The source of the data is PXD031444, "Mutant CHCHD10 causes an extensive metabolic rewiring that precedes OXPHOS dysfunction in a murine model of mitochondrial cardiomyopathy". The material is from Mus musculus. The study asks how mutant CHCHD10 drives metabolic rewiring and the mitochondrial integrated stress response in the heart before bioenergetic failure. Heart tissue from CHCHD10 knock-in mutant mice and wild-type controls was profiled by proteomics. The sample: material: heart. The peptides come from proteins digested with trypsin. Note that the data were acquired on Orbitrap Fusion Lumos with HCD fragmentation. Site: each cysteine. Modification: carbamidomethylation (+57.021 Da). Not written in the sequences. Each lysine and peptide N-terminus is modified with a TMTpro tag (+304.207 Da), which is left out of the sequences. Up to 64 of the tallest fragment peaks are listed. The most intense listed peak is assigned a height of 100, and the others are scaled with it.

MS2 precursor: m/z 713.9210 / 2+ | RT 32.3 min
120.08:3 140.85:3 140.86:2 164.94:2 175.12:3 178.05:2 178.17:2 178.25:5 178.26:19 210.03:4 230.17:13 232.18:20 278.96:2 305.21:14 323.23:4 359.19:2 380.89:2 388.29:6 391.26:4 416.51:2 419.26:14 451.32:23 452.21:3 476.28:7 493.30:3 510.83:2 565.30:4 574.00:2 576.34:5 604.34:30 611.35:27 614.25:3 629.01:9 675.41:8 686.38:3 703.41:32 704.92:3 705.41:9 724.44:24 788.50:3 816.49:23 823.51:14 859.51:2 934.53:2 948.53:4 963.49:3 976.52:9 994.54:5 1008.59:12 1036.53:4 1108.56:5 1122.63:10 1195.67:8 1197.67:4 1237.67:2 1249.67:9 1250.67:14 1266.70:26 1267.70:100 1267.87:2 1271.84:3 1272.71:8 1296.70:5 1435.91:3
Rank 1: NGQVLCK (confidence 0.99)
Error: +1.1 ppm
Bond coverage: 6 of 6
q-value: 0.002
Source protein: Trifunctional enzyme subunit alpha, mitochondrial (Hadha, Q8BMS1)
Location: 344-350
Specificity: one end was not made by the enzyme
Peaks accounted for:
tag ion 305.21
a1 391.26
b1 419.26
y1 451.32
b2 476.28
a3 576.34
b3 604.34
y2 611.35
a4 675.41
b4-17 686.38
b4 703.41
precursor-18^2+ 704.92
precursor-17^2+ 705.41
y3 724.44
a5 788.50
b5 816.49
y4 823.51
y5-17 934.53
a6 948.53
b6 976.52
y6 1008.59